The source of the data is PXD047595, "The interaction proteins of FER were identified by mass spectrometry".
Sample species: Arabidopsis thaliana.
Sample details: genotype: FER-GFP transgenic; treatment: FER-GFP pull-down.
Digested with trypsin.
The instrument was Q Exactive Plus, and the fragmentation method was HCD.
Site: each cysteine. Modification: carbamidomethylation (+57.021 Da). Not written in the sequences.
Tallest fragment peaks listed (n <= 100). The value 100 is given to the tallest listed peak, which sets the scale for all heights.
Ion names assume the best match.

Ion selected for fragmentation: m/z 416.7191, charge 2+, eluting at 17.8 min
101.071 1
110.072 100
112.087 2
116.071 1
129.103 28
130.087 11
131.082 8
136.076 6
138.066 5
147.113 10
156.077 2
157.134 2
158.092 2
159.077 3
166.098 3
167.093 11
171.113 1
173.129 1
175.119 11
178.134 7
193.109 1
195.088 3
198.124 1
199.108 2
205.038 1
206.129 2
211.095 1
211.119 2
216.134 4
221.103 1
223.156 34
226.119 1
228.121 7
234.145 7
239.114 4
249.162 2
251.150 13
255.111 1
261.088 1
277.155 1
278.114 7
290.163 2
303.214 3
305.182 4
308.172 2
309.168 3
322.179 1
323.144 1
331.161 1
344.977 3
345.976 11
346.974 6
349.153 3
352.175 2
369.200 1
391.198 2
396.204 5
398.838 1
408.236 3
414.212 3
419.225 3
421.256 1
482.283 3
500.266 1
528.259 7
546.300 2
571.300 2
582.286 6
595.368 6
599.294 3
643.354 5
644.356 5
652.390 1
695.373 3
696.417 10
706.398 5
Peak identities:
- 110.072: Imm-H
- 129.103: y1-H2O+
- 130.087: y1-NH3+
- 131.082: internal-AS-CO
- 136.076: Imm-Y
- 147.113: y1+
- 159.077: internal-AS
- 216.134: y2-H2O+
- 223.156: a2+
- 234.145: y2+
- 249.162: internal-IY-CO
- 251.150: b2+
- 277.155: internal-IY
- 278.114: internal-YN
- 305.182: y3+
- 349.153: internal-YNA
- 391.198: internal-IYN
- 396.204: b3-H2O+
- 414.212: b3+
- 419.225: y4+
- 528.259: b4+
- 571.300: a5+
- 582.286: y5+
- 599.294: b5+
- 695.373: y6+
Leading candidate: HIYNASK (prob. 99%)
Modifications: none | Elemental formula: C37H57N11O11 | Mass error: -0.3 ppm | Explained intensity: 64% | Backbone bonds with an ion: 6 of 6 | Measured neutral mass: 831.424 Da | Order taken from the database: none